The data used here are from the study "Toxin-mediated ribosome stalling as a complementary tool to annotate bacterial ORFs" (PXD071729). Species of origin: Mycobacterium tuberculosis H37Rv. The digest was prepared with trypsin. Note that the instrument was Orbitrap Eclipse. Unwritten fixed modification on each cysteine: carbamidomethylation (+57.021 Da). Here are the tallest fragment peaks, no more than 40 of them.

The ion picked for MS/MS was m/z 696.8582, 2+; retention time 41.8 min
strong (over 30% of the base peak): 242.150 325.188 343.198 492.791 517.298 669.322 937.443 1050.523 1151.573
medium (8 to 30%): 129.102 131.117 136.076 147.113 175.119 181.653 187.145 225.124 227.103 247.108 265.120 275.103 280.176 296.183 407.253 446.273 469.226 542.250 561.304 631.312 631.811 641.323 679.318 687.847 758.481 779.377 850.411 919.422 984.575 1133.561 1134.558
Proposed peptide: IQTISASMDGNKK
Est. probability: 99%
Alternatives: n/a
Mods: none | Formula: C57H101N17O21S | Precursor mass error: -4.3 ppm | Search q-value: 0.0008 | Protein's organism: Mycobacterium tuberculosis | Order not fixed by the main ion series: I1-Q2, S7-M8, G10-K12
Fragment assignments: 129.102 y1-H2O, 147.113 y1, 225.124 b2-NH3, 242.150 b2, 325.188 b3-H2O, 343.198 b3, 446.273 y4, 469.226 y9 2+, 561.304 y5, 631.312 y12-H2O 2+, 631.811 y12-NH3 2+, 779.377 y7, 850.411 y8, 919.422 y9-H2O, 937.443 y9, 1050.523 y10, 1133.561 y11-H2O, 1134.558 y11-NH3, 1151.573 y11